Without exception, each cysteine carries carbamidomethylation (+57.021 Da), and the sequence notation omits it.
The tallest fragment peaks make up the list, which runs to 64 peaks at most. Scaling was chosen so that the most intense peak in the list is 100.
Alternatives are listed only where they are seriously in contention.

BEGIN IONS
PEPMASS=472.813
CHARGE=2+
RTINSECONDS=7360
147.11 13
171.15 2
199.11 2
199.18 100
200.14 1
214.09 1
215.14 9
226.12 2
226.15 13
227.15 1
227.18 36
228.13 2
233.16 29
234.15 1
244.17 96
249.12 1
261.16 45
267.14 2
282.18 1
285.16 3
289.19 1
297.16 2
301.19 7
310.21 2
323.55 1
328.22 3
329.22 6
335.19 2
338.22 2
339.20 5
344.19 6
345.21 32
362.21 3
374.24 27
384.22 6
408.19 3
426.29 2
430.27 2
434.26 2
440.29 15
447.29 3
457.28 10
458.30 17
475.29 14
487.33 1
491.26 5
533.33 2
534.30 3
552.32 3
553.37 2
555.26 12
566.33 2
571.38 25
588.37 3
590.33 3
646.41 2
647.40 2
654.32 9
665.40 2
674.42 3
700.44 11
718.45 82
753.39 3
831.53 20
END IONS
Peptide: ILFLLTPK, probability 99%
Monoisotopic mass: 943.6106 Da; Intensity explained: 81%; Bonds covered: 7 of 7; From protein: UDP-N-acetyl-D-quinovosamine 4-epimerase (Bd1697, Q6MMD8); Measured neutral mass: 943.611 Da
Fragment assignments:
- 147.11: y1
- 244.17: y2
- 345.21: y3
- 458.30: y4
- 571.38: y5
- 718.45: y6
- 831.53: y7
- 227.18: b2
- 374.24: b3
- 487.33: b4
- 226.15: y2-18
- 440.29: y4-18
- 553.37: y5-18
- 700.44: y6-18
- 199.18: a2
- 199.11: internal TP
- 215.14: internal LT
- 233.16: internal LF-28
- 261.16: internal LF
- 310.21: internal LLT-18
- 328.22: internal LLT
- 475.29: internal FLLT

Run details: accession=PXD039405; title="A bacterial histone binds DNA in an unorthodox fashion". The peptides result from digestion with trypsin. Frag. method: HCD.